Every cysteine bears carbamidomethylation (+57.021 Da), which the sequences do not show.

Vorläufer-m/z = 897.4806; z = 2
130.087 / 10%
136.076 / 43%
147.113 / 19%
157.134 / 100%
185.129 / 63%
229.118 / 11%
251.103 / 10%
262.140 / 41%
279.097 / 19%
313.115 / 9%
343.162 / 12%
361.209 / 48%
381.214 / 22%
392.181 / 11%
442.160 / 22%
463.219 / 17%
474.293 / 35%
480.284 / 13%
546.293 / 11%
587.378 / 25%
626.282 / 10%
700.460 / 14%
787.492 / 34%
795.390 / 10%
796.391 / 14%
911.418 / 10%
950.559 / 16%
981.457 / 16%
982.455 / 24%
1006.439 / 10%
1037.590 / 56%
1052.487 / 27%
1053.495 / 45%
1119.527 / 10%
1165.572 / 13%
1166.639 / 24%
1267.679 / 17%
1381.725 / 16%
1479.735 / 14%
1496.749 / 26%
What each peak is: 147.113 y(1) +K | 262.140 y(2) +D | 361.209 y(3) +V | 474.293 y(4) +I | 587.378 y(5) +L | 700.460 y(6) +L | 787.492 y(7) +S | 950.559 y(8) +Y | 1037.590 y(9) +S | 1166.639 y(10) +E | 1267.679 y(11) +T | 1381.725 y(12) +N | 1496.749 y(13) +D | 185.129 b(2) +AI | 130.087 y(1)-NH3 | 1479.735 y(13)-NH3 | 157.134 a(2) | 229.118 int ID | 251.103 int SY | 343.162 int IDN | 136.076 Imm-Y
Match: AIIDNTESYSLLIVDK
Confidence in the match: 99%
Mods: none; Calculated mass: 1792.9458 Da; Bond coverage: 14 of 15; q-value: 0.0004; Species: Mus musculus
Apparently also in the isolation window: AIYDYIAADADEVSFK/2 at m/z 895.93, with 381.214 y(3) | 463.219 b(4) | 480.284 y(4) | 626.282 b(5) | 795.390 y(7) | 981.457 y(9) | 1052.487 y(10) | 1165.572 y(11)

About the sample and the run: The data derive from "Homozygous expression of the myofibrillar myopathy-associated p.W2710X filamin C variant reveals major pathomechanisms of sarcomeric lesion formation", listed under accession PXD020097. Species of origin: Mus musculus. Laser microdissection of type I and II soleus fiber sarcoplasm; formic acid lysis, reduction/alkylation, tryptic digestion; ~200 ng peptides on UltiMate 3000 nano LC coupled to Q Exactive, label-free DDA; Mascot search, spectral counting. Sample conditions: material: soleus muscle fiber sarcoplasm, laser-microdissected; extract: tryptic digest. Digestion: trypsin. Data were collected on Q Exactive.